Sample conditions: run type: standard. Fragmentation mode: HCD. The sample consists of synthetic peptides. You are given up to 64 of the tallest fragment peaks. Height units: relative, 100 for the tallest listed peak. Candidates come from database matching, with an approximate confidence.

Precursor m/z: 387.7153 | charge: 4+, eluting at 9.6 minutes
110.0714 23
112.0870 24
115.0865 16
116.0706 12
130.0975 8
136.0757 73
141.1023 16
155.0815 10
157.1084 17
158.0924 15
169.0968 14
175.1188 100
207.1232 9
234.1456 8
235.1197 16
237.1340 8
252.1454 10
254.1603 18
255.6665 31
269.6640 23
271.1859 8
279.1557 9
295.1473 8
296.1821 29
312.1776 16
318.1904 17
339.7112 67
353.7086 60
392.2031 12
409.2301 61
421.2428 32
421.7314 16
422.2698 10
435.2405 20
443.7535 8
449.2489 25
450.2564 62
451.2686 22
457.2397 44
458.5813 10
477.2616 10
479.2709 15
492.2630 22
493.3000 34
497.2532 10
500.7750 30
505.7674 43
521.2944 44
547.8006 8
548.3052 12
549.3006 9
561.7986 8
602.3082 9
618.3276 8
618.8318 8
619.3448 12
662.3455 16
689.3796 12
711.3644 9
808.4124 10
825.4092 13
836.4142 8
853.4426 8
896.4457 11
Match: RRPGAPAYNRPHR 99%
Modifications: none
Calculated mass: 1546.8342 Da
Error: -1.3 ppm
Bonds covered: 10 of 12
Precursor neutral mass: 1546.832 Da
Order taken from the database: P3-G4
Peak identities:
m/z 110.0714: imm H
m/z 112.0870: imm R-NH3
m/z 136.0757: imm Y
m/z 141.1023: int AP-CO
m/z 155.0815: int PG
m/z 157.1084: b2++
m/z 158.0924: y1-NH3
m/z 169.0968: int AP
m/z 175.1188: y1
m/z 207.1232: int PH-CO
m/z 234.1456: b4++
m/z 235.1197: int PH
m/z 254.1603: int RP
m/z 269.6640: b5++
m/z 296.1821: b2-NH3
m/z 312.1776: y2
m/z 318.1904: b6++
m/z 353.7086: b7++
m/z 392.2031: y3-NH3
m/z 409.2301: y3
m/z 435.2405: b8++
m/z 450.2564: b4-NH3
m/z 457.2397: y7++
m/z 458.5813: b12+++
m/z 492.2630: b9++
m/z 497.2532: y8-NH3++
m/z 505.7674: y8++
m/z 521.2944: b5-NH3
m/z 548.3052: y4-NH3
m/z 561.7986: b10-NH3++
m/z 602.3082: int PAYNR
m/z 618.3276: y11++
m/z 618.8318: y11++ M+1
m/z 662.3455: y5-NH3
m/z 689.3796: b7-NH3
m/z 825.4092: y6-NH3
m/z 896.4457: y7-NH3